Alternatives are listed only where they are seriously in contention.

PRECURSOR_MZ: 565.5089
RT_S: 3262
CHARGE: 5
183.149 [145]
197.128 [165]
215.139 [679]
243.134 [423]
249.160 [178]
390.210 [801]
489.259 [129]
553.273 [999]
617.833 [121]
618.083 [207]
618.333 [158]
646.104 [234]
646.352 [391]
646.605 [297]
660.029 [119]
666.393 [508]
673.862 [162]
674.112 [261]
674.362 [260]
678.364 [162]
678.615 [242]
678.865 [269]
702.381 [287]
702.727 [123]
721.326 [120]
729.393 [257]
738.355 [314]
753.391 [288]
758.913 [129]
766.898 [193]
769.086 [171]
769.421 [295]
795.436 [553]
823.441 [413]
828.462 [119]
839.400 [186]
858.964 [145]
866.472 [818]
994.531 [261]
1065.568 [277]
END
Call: IELYAEKVAARGLC(+57.02)AIAQAESLRYK
Match confidence: 90%
Calculated monoisotopic mass: 2822.5113 Da
Mass error: -1.1 ppm
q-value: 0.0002
Observed mass: 2822.508 Da
Order taken from the database: I1-E2, L3-Y4, A5-A15, S21-K25
Assigned peaks: [(666.393, "y5"), (795.436, "y6 +E"), (866.472, "y7 +A"), (994.531, "y8 +Q"), (1065.568, "y9 +A"), (769.086, "y21+++"), (243.134, "b2 +IE"), (823.441, "b15++"), (489.259, "y8-NH3++"), (753.391, "y13-NH3++"), (215.139, "a2"), (769.421, "y21+++ isotope")]
Apparently also in the isolation window: VPLTSALKAKILALTGQYGTGR, charge 4, m/z 565.34; its peaks: b2 197.128, y4 390.210, y5 553.273, y7 738.355, y8 839.400

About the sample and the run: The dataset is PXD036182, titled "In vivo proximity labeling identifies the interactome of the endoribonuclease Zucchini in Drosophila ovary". Sample origin: Drosophila melanogaster. Sample details: material: ovary; genotype: transgenic Zucchini-TurboID; treatment: bait: Zucchini-TurboID; extract: streptavidin-enriched biotinylated peptides. Proteins were digested with trypsin. Instrument and fragmentation method: Orbitrap Eclipse, HCD.